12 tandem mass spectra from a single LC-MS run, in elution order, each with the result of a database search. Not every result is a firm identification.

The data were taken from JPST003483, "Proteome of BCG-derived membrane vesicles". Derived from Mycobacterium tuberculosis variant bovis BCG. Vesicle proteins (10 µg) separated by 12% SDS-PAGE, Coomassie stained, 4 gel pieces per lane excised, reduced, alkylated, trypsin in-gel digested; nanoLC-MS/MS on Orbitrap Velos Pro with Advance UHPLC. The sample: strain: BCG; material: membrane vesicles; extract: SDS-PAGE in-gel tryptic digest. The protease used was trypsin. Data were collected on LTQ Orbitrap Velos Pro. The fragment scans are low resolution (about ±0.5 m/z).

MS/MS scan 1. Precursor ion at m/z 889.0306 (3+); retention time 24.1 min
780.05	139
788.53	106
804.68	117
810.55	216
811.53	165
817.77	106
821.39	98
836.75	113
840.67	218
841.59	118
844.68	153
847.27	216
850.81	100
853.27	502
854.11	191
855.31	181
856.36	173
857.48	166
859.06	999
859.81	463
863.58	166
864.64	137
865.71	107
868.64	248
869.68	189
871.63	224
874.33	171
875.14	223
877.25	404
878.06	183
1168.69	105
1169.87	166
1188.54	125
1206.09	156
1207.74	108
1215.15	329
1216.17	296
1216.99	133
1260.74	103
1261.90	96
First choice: VHKEC(cam)C(cam)HGDLLEC(cam)ADDRADLAK + an iron(III) ion in place of three protons (+52.911 Da) (site open) (uncertain, 40%); other (uncertain, 60%)
Measured neutral mass: 2664.070 Da
Identified fragments: {"y20++": 1215.15, "y7": 788.53}

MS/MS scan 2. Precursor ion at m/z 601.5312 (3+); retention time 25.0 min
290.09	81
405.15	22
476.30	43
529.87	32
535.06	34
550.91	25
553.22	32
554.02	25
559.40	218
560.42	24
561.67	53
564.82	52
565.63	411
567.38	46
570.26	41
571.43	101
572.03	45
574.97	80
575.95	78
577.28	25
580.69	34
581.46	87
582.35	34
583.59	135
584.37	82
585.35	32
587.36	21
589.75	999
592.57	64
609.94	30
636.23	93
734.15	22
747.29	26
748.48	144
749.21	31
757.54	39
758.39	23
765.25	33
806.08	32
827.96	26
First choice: EC(cam)C(cam)HGDLLEC(cam)ADDR with an iron(III) ion in place of three protons (+52.911 Da) (unlocalised) (probable, 90%)
Measured neutral mass: 1801.572 Da
Identified fragments: {"y12-H2O++ or b12-H2O++": 748.48, "y9-H2O++": 571.43, "y5": 636.23, "b2 or y2": 290.09, "y4": 476.30, "y6": 765.25, "y6-H2O": 747.29, "y3": 405.15}

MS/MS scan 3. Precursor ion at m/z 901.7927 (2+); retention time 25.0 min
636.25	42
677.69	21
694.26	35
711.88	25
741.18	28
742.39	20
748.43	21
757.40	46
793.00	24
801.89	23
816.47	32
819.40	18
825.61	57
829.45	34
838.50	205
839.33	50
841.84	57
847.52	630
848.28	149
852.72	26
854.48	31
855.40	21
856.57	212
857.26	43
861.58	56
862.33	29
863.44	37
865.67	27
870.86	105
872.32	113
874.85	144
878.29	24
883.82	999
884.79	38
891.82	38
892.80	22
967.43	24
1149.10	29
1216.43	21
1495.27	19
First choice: EC(cam)C(cam)HGDLLEC(cam)ADDR with an iron(III) ion in place of three protons (+52.911 Da); the site is not settled (uncertain, 40%); other (uncertain, 60%)
Measured neutral mass: 1801.571 Da
Identified fragments: {"b7": 872.32, "y5": 636.25, "b7-H2O": 854.48, "b6-H2O": 741.18, "b8-H2O": 967.43, "b7-H2O isotope": 855.40, "y10": 1216.43}

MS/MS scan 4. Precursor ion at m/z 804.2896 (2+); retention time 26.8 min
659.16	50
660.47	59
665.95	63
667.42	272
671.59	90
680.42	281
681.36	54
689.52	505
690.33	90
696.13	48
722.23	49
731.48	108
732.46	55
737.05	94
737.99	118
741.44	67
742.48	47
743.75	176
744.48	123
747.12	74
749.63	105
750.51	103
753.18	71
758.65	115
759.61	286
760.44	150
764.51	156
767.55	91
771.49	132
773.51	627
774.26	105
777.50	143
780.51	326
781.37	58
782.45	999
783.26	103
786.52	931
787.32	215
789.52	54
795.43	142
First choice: no peptide assigned
Measured neutral mass: 1606.565 Da

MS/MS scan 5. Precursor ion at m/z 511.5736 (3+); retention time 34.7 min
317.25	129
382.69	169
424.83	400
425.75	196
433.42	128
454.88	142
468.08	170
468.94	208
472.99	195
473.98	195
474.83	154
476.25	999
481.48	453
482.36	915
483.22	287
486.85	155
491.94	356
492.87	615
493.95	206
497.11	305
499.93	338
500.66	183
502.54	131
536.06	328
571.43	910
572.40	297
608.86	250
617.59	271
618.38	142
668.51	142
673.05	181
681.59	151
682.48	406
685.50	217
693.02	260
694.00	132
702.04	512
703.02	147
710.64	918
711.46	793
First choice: unassigned
Measured neutral mass: 1531.699 Da

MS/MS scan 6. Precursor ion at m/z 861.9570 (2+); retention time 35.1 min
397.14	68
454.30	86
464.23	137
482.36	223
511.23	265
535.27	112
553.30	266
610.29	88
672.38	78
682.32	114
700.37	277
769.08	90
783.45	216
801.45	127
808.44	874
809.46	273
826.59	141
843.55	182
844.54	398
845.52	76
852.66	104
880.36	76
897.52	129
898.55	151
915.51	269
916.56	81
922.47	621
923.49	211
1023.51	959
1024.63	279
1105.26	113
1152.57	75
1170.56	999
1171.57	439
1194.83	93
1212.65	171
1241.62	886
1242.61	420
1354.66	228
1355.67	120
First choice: APSLLAFTNPTVNSYK (secure, 99%)
Organism: Mycobacterium tuberculosis | Measured neutral mass: 1721.899 Da | Order taken from the database: P2-L4, P10-T11, S14-K16
Identified fragments: {"y10": 1170.56, "y9": 1023.51, "y11": 1241.62, "y7": 808.44, "y8": 922.47, "y10 isotope": 1171.57, "y11 isotope": 1242.61, "y9 isotope": 1024.63, "b7": 700.37, "y7 isotope": 809.46, "b9": 915.51, "b6": 553.30, "y4": 511.23, "y12": 1354.66, "b5": 482.36, "b8-H2O": 783.45, "y8 isotope": 923.49, "b12": 1212.65, "b9-NH3": 898.55, "y15++": 826.59, "b5-H2O": 464.23, "b9-H2O": 897.52, "b8": 801.45, "y12 isotope": 1355.67, "b7-H2O": 682.32, "b6-H2O": 535.27, "y14-H2O++": 769.08, "y5": 610.29, "a5": 454.30, "b9 isotope": 916.56, "a7": 672.38, "y10-H2O": 1152.57, "y3": 397.14}

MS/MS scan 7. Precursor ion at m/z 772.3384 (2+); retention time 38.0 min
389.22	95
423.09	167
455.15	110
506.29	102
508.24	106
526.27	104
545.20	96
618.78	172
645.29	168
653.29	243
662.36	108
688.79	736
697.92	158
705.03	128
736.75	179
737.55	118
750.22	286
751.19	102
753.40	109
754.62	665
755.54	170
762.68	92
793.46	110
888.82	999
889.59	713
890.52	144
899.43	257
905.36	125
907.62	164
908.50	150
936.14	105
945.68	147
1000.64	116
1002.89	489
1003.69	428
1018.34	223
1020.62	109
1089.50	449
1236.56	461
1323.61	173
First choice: SPDSSGNPYLAFSAM (probable, 90%)
Organism: Mycobacterium tuberculosis | Measured neutral mass: 1542.662 Da | Order taken from the database: S1-N7, P8-Y9, A14-M15
Identified fragments: {"b12": 1236.56, "b11": 1089.50, "y8": 899.43, "b10": 1018.34, "b13": 1323.61, "b7": 645.29, "b9": 905.36, "y4": 455.15, "y5-H2O": 508.24, "y5": 526.27}

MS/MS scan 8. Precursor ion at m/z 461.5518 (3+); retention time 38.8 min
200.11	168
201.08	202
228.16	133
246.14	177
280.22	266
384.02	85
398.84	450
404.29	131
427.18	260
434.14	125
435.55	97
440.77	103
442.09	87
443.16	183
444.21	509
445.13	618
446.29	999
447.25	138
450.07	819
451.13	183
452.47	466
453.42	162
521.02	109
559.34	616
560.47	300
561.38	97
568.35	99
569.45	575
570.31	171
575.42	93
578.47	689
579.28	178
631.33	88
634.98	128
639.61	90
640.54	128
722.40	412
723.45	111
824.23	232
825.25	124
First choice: NLDLDSIIAEVK, carrying an iron(III) ion in place of three protons (+52.911 Da) at an undetermined site (probable, 90%)
Measured neutral mass: 1381.634 Da
Identified fragments: {"y4": 446.29, "y10++": 578.47, "y5": 559.34, "b10++": 569.45, "y5 isotope": 560.47, "y5++": 280.22, "b7": 824.23, "y2": 246.14, "a2": 200.11, "y4 isotope": 447.25, "b2": 228.16, "y11++": 634.98, "b7 isotope": 825.25, "y9++": 521.02}

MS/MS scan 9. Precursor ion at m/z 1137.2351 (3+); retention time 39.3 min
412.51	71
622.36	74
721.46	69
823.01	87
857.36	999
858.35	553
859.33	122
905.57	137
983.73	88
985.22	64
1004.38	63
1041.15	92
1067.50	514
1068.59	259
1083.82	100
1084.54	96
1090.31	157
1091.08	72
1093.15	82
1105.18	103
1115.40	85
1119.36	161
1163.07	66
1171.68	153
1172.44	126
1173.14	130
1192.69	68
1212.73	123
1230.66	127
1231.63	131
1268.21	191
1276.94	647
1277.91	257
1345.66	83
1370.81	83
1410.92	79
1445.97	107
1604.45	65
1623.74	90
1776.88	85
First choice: KLGIPVIAILDTNC(cam)DPDEVDYPIPGNDDAIR at M+1 (uncertain, 55%); KLGIPVIAILDTN(deam)C(cam)DPDEVDYPIPGNDDAIR (outside chance, 25%); other (outside chance, 20%)
Measured neutral mass: 3408.683 Da (M+1 peak)
Identified fragments, assuming the first: {"y8": 857.36, "b23++": 1276.94, "y8 isotope": 858.35, "y10": 1067.50, "y10 isotope": 1068.59, "b20++": 1090.31, "b21++": 1171.68, "b9": 905.57, "y11": 1230.66, "b15": 1623.74, "y12": 1345.66, "b26++": 1410.92, "b7": 721.46}

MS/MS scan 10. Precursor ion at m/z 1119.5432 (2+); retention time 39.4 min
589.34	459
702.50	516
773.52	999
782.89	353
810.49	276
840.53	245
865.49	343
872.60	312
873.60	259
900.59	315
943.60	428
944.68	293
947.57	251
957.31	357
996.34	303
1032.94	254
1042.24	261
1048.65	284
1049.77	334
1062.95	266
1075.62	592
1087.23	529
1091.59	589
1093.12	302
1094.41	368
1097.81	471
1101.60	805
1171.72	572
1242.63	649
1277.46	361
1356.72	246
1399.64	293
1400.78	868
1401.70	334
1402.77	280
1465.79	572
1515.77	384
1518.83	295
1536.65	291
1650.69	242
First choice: SGETEDTM(diox)IADLAVAIGSGQIK (uncertain, 40%); other (uncertain, 60%)
Measured neutral mass: 2237.072 Da
Identified fragments: {"y8": 773.52, "y13": 1242.63, "b14": 1465.79, "y12": 1171.72, "y7": 702.50, "y6": 589.34, "y10": 943.60, "y9": 872.60, "b9": 996.34, "y15": 1518.83, "y10 isotope": 944.68, "b15": 1536.65, "y16++": 810.49}

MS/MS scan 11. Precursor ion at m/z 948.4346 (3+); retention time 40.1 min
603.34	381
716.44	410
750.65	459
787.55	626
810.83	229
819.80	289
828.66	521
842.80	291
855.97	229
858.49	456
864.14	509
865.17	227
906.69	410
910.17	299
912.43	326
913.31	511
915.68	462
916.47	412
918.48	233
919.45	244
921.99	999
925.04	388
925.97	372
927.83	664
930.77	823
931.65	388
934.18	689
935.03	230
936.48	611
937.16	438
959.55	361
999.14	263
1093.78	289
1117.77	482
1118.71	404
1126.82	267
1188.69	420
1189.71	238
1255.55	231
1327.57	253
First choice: EGLSTGLGDEGGFAPDVAGTTAALDLISR, carrying an iron(III) ion in place of three protons (+52.911 Da) at an undetermined site (uncertain, 40%); other (uncertain, 60%)
Measured neutral mass: 2842.282 Da
Identified fragments: {"y7": 787.55, "b17++": 828.66, "b18++": 864.14, "y11": 1117.77, "y15++": 750.65, "y8": 858.49, "y12": 1188.69, "y6": 716.44, "y11 isotope": 1118.71, "y5": 603.34, "y9": 959.55, "b17-H2O++ or b17-NH3++": 819.80, "y22++": 1093.78, "y12 isotope": 1189.71, "b13-H2O": 1255.55}

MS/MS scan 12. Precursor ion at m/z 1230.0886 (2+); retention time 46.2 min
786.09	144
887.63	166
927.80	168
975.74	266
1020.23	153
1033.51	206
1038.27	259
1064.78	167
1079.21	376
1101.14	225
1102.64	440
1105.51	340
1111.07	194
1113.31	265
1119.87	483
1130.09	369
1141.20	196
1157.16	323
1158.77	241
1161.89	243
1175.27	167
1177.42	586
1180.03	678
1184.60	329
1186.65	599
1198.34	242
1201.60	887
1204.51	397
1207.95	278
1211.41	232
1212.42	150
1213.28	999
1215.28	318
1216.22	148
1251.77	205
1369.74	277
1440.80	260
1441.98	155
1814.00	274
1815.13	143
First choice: SPDSSGNPYLAFSAM(ox)LMAGLDGIK at M+1 (outside chance, 25%); SPDSSGNPYLAFSAMLM(ox)AGLDGIK at M+1 (outside chance, 15%); other (uncertain, 60%)
Measured neutral mass: 2458.163 Da (M+1 peak)
Identified fragments, assuming the first: {"y13": 1369.74, "y17": 1814.00, "y14": 1440.80, "y10": 1064.78, "y14 isotope": 1441.98, "y17 isotope": 1815.13}